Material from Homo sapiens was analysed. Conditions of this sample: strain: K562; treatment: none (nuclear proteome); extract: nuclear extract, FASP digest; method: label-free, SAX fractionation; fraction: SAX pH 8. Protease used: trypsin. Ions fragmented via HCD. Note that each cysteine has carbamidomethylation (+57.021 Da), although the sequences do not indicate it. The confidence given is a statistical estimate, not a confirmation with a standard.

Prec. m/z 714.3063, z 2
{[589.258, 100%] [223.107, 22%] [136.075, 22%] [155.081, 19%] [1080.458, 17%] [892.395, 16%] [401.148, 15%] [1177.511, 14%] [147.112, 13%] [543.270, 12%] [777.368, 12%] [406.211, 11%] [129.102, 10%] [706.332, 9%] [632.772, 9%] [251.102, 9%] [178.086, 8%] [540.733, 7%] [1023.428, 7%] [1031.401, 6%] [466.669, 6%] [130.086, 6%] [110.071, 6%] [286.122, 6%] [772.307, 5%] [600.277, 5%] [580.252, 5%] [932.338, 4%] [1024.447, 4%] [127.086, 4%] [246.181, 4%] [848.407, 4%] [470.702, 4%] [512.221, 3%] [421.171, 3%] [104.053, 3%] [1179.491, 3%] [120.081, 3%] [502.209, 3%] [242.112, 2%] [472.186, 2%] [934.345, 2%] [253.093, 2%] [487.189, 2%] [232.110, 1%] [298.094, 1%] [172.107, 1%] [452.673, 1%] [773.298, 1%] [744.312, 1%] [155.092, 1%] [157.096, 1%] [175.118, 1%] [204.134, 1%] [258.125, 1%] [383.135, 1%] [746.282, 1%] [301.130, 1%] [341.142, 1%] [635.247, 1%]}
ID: YSPGMDAYHCVK - 99%
Mods: only the fixed ones
Molecular formula: C62H90N16O19S2
Calculated monoisotopic mass: 1426.6010 Da
Intensity explained: 83%
Bond coverage: 11 of 11
Protein: Zinc finger protein Gfi-1b (GFI1B, Q5VTD9)
Residues: 156-167
Protein's organism: Homo sapiens
Fragment matches: M immonium (104.05), H immonium (110.07), int. PG-CO (127.09), y1-H2O (129.10), y1-NH3 (130.09), Y immonium (136.08), y1 (147.11), int. PG (155.08), a2 (223.11), int. SPG (242.11), y2 (246.18), b2 (251.10), int. PGM (286.12), int. HC (298.09), int. YH (301.13), int. PGMD (401.15), y3 (406.21), int. PGMDA (472.19), int. DAYH (487.19), y8++ (512.22), y9++ (540.73), y4 (543.27), y10-H2O++ (580.25), y10++ (589.26), y11++ (632.77), int. PGMDAY (635.25), y5 (706.33), y6 (777.37), y7 (892.40), y8 (1023.43), y9 (1080.46), y10 (1177.51)